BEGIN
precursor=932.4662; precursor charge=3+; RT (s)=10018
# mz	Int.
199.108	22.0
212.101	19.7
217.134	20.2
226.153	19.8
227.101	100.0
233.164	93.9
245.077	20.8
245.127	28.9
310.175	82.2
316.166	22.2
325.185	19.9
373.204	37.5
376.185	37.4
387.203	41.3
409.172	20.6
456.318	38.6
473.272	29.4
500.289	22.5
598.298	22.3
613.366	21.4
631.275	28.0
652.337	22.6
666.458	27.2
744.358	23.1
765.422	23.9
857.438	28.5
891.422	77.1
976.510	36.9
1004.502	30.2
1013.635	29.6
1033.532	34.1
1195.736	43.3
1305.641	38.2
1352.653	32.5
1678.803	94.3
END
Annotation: internal EP-CO at 199.11, internal PN at 212.10, internal PF-CO at 217.13, internal EP at 227.10, a_2+ at 233.16, internal DE at 245.08, internal PF at 245.13, y_2+ at 310.18, internal PFA at 316.17, internal PNL at 325.19, b_3+ at 376.19, internal PFAA at 387.20, internal PFAAI at 500.29, internal PFAAIL at 613.37, y_5+ at 652.34, y_6+ at 765.42, b_8+ at 891.42, y_8+ at 976.51, b_9+ at 1004.50, y_9+ at 1033.53, y_12+ at 1305.64, y_15+ at 1678.80
Top candidate: FIDEPFAAILPEFTGNGPNLDNLKY (confidence 90%)
Mods: none
Theoretical neutral mass: 2794.3854 Da
Error: -3.1 ppm
Matched intensity: 71%
Cleavages seen: 10 of 24
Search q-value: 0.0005
Protein: D-arabinose dehydrogenase [NAD(P)+] heavy chain (ARA1, P38115)
Measured neutral mass: 2794.377 Da

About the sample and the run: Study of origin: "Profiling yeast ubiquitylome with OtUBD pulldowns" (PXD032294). Source organism: Saccharomyces cerevisiae. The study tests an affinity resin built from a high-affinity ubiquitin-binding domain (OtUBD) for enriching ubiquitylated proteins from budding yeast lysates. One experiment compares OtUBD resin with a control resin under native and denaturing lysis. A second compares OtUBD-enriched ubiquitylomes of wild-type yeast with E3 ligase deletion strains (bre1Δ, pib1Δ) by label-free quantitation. Recorded for this sample: material: whole cell lysate, affinity pulldown eluate; medium: YPD; time: mid-exponential phase. The protein sample was treated with trypsin for digestion. MS used: Q Exactive.